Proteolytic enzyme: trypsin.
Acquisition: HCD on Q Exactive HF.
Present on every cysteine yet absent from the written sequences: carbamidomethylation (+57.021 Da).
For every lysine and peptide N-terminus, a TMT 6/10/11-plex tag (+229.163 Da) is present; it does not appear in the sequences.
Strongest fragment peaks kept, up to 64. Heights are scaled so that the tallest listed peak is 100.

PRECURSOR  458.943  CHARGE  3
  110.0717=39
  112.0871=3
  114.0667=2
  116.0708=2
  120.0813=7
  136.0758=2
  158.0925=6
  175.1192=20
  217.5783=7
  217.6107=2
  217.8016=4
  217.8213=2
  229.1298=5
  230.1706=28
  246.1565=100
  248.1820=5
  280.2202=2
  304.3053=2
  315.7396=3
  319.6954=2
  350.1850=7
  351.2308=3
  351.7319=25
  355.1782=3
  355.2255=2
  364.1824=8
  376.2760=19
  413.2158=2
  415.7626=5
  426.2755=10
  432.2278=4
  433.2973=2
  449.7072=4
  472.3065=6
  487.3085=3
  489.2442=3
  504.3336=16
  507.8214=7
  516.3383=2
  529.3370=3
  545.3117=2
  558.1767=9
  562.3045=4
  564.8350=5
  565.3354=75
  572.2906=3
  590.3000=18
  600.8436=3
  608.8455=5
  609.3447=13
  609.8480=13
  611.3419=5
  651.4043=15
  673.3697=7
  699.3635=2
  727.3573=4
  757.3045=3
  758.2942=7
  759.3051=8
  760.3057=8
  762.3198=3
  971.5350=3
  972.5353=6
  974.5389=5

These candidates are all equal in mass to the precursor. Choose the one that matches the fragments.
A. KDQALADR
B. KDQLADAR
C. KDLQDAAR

Option B. The matched b and y ions number 7 for A, 11 for B and 8 for C.

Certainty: secure, 99%
Matched peaks: 112.09 [Imm-R-NH3], 158.09 [y1-NH3], 175.12 [y1], 229.13 [y2-NH3], 230.17 [intact tag], 246.16 [y2], 351.73 [b2²⁺], 415.76 [b3²⁺], 432.23 [y4], 472.31 [b4²⁺], 507.82 [b5²⁺], 545.31 [y5], 565.34 [b6²⁺], 600.84 [b7²⁺], 673.37 [y6]